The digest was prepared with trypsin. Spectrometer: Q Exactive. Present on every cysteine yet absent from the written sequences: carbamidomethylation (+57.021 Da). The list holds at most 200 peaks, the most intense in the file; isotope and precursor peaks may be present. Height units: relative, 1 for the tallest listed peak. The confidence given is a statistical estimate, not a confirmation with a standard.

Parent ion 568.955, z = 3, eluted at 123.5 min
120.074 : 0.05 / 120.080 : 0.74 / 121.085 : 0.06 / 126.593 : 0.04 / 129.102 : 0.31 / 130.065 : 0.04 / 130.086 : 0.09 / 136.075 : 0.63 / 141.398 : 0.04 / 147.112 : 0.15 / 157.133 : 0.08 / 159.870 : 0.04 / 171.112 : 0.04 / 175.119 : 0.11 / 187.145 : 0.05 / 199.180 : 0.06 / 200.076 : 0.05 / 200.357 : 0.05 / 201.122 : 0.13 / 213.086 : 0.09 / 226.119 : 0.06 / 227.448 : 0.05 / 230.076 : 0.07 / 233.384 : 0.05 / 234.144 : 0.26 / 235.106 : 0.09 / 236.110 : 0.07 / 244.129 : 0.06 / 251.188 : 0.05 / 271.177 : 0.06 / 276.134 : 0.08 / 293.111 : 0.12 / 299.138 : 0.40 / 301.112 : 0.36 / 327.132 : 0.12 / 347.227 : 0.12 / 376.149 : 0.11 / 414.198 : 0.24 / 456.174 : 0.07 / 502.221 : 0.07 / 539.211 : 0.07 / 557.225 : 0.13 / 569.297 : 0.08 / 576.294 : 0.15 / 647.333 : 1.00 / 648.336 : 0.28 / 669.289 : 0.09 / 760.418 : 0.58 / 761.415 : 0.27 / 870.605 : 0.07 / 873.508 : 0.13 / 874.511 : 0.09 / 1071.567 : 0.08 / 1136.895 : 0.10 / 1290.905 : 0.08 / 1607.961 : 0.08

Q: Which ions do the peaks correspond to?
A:
  647.33 y6+
  120.08 imm(F)
  136.08 imm(Y)
  760.42 y7+
  299.14 a2+
  301.11 int AND
  129.10 y1-H2O+
  648.34 y6+ M+1
  761.42 y7+ M+1
  234.14 y2+
  414.20 int IAND
  147.11 y1+
  576.29 y5+
  557.23 b4+
  873.51 y8+
  201.12 int LS
  347.23 y3+
  293.11 int YE
  327.13 b2+
  130.09 y1-NH3+
  874.51 y8+ M+1
  276.13 int FQ
  456.17 b3+
  539.21 b4-H2O+
  230.08 int ND
  121.09 imm(F) M+1

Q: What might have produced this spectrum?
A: YYETFQIIANDLSK
Confidence: secure, 99%

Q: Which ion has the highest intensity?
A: Ion: y6+. m/z: 647.333. Corresponds to the last 6 residues (ANDLSK), charge 1+.

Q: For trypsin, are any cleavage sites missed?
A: None were missed.

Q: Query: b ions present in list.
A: b2, b3 and b4.

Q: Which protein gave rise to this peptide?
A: CYP20A (MEDL_27626, A0A8S3RXN7), residues 140 to 153.